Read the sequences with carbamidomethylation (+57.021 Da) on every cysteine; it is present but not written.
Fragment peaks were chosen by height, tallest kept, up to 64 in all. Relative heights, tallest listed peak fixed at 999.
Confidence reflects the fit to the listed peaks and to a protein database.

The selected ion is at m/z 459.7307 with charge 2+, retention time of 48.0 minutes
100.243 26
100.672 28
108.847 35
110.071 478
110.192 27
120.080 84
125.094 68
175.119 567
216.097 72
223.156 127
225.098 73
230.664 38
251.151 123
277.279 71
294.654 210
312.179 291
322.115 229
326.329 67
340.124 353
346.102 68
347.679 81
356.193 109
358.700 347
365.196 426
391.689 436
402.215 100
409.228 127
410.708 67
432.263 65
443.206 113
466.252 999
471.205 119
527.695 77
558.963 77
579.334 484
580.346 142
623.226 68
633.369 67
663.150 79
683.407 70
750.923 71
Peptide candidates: {"DSHLGPHR": "99%"}
Modifications: none; Elemental formula: C38H59N15O12; Backbone bonds with an ion: 7 of 7; Order not fixed by the main ion series: none
Assignments:
110.071 → imm H
175.119 → y1
223.156 → internal HL-CO
225.098 → internal SH
251.151 → internal HL
312.179 → y2
322.115 → b3-H2O
340.124 → b3
358.700 → y6++
402.215 → y7++
409.228 → y3
466.252 → y4
579.334 → y5

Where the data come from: Experimental condition: run type: standard. How were the ions fragmented? By HCD. Source: synthetic peptides.